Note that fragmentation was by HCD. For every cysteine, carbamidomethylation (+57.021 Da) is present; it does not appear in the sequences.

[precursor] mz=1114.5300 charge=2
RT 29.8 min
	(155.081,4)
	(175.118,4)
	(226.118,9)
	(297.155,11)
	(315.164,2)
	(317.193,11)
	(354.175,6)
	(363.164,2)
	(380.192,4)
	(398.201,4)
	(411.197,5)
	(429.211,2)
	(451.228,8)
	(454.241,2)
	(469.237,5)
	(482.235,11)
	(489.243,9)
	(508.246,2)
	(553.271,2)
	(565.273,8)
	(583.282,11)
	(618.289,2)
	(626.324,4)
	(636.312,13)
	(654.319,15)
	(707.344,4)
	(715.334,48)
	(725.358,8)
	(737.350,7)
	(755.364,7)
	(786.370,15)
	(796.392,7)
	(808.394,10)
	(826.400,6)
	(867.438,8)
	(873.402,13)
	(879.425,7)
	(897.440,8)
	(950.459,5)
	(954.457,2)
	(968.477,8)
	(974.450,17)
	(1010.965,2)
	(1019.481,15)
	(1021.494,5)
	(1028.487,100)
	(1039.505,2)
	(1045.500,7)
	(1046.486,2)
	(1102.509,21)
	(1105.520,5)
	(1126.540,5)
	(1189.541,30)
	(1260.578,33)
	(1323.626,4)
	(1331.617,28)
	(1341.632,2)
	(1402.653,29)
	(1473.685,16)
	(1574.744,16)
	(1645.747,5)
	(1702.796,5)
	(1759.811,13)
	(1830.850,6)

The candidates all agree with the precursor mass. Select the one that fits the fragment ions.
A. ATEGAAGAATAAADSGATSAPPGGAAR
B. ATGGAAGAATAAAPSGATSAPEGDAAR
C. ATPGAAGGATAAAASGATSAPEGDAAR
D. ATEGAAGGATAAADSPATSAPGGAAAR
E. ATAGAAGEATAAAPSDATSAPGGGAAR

(C)
Matches among the b and y ions: 3 for A, 15 for B, 31 for C, 3 for D and 3 for E.

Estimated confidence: 0.99
Fragment annotation:
ion	m/z
y25 2+	1028.487
y7	715.334
y14	1260.578
y13	1189.541
y16	1402.653
y15	1331.617
y12	1102.509
y10	974.450
y18	1574.744
y17	1473.685
y8	786.370
y25-H2O 2+	1019.481
b9	654.319
y9	873.402
y21	1759.811
b9-H2O	636.312
internal-PGAA	297.155
y3	317.193
b8	583.282
b11-H2O	808.394
y5	489.243
internal-PGA	226.118
b13	968.477
b12	897.440
b6-H2O	451.228
b8-H2O	565.273
y11	1045.500
b12-H2O	879.425
b10	755.364
y17 2+	737.350
b11	826.400
y22	1830.850
internal-PGAAG	354.175
internal-PGAAGG	411.197
b6	469.237
b13-H2O	950.459
y20	1702.796
precursor-H2O 2+	1105.520
b14-H2O	1021.494
b15	1126.540
b5	398.201
b5-H2O	380.192
y1	175.118
b2-H2O	155.081
a9	626.324
b7-H2O	508.246
b14	1039.505
internal-ATAA	315.164
y6	618.289